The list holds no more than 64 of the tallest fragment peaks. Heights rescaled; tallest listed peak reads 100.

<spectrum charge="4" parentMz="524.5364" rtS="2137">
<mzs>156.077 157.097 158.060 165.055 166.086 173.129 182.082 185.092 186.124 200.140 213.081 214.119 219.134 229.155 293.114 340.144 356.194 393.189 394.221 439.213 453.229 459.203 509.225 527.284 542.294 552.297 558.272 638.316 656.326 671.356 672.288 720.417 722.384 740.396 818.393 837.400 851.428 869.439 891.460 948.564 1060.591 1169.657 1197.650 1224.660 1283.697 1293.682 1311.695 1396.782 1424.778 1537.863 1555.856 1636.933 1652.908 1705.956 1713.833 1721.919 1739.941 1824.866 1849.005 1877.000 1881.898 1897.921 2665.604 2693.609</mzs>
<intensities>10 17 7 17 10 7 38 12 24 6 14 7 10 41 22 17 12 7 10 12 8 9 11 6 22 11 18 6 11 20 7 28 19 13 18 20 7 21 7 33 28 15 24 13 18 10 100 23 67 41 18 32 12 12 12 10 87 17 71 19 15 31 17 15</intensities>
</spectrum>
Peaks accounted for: 219.134 -> y2 +VT, 356.194 -> y3 +H, 459.203 -> y4 +C, 558.272 -> y5 +V, 671.356 -> y6 +L, 185.092 -> b2 +SP, 1060.591 -> b10, 1197.650 -> b11 +H, 1311.695 -> b12 +N, 1424.778 -> b13 +L, 1537.863 -> b14 +L, 1636.933 -> b15 +V, 1739.941 -> b16 +C, 1877.000 -> b17 +H, 1293.682 -> b12-H2O, 1721.919 -> b16-H2O, 157.097 -> a2, 1169.657 -> a11, 1283.697 -> a12, 1396.782 -> a13, 1849.005 -> a17, 340.144 -> int. VCH, 439.213 -> int. VCHV, 453.229 -> int. LVCH
Proposed peptide: SPSKKGPLQHHNLLVCHVT - very high, 99%
Formula: C92H151N29O25S
Precursor error: +0.4 ppm
Matched intensity: 52%
Cleavages seen: 9 of 18
Taxon: Homo sapiens
Order taken from the database: S1-P2, S3-H10, V18-T19

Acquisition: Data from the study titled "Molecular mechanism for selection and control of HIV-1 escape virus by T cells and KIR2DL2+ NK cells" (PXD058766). Organisms in this study: Homo sapiens and Human immunodeficiency virus 1. The peptides were measured without protease digestion. Instrument = Q Exactive HF.